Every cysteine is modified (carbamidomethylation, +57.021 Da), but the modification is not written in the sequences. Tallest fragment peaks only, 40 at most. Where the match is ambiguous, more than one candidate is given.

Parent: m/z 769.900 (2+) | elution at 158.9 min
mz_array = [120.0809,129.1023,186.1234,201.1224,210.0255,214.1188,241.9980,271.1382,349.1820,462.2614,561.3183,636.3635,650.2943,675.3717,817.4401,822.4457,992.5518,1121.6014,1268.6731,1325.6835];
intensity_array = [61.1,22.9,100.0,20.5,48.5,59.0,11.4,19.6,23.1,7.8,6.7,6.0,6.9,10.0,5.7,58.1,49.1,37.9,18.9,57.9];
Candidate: NVGFEGIFNVLSSR - 99%
Modifications: none
Theoretical neutral mass: 1537.7889 Da
Matched intensity: 83%
Cleavages seen: 8 of 13
Organism: Caenorhabditis elegans
Precursor neutral mass: 1537.785 Da
Interpreted peaks:
y(3) 349.1820
y(4) 462.2614
y(6) 675.3717
y(7) 822.4457
y(9) 992.5518
y(10) 1121.6014
y(11) 1268.6731
y(12) 1325.6835
b(2) 214.1188
b(3) 271.1382
a(2) 186.1234
internal-LS 201.1224
F immonium 120.0809

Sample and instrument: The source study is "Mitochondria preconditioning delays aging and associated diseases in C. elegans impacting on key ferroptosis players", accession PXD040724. The biological material was derived from Caenorhabditis elegans. For digestion, trypsin was used. Instrument used: Q Exactive.